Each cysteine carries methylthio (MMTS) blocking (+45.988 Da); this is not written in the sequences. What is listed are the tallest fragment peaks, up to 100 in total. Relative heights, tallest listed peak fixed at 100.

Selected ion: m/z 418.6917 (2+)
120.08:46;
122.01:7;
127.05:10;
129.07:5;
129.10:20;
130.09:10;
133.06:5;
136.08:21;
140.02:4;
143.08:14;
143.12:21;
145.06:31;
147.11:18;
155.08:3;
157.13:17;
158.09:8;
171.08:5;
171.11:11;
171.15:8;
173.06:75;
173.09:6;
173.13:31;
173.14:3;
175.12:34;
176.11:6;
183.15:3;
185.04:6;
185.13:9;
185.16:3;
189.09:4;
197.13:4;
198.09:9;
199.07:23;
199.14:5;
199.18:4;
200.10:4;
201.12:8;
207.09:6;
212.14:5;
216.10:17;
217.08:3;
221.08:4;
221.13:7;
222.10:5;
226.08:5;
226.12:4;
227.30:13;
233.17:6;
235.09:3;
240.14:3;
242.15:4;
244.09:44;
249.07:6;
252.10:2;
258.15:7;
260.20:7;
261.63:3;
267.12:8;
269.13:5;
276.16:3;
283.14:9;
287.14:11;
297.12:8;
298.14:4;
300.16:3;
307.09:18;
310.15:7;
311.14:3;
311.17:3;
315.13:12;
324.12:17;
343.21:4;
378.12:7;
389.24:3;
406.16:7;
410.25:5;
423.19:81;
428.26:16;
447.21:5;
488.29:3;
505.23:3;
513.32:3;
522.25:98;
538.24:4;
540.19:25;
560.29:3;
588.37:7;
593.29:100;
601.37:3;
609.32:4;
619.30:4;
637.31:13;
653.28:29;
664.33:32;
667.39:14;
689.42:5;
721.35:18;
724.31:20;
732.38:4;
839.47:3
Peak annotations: 175.12 = y1, 324.12 = y2, 423.19 = y3, 522.25 = y4, 261.63 = y4^2, 593.29 = y5, 664.33 = y6, 721.35 = y7, 173.06 = b2, 244.09 = b3, 315.13 = b4, 158.09 = y1-17, 307.09 = y2-17, 406.16 = y3-17, 505.23 = y4-17, 226.08 = b3-18, 297.12 = b4-18, 145.06 = a2, 216.10 = a3, 287.14 = a4, 129.07 = internal GA, 143.08 = internal AA, 143.12 = internal AV-28, 171.11 = internal AV, 171.15 = internal VV-28, 199.14 = internal VV, 200.10 = internal GAA, 221.08 = internal VC-28, 242.15 = internal AAV, 249.07 = internal VC
First choice: N[Deamidated]GAAVVCR
Assignment confidence: 0.99
Other candidates: nothing close
Modified residues: deamidation on N1; Elemental formula: C32H57N11O11S2; Mass error: +1.0 ppm; Explained intensity: 55%; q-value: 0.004

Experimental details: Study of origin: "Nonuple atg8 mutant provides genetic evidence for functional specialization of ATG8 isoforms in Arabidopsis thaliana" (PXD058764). Organism(s): Arabidopsis thaliana. Sample conditions: strain: Col-0; material: seedlings, 7-day-old; extract: streptavidin pull-down of biotinylated proteins, on-bead trypsin digest. Enzyme used for proteolysis: trypsin. MS2 spectra: HCD, acquired on Orbitrap Exploris 480.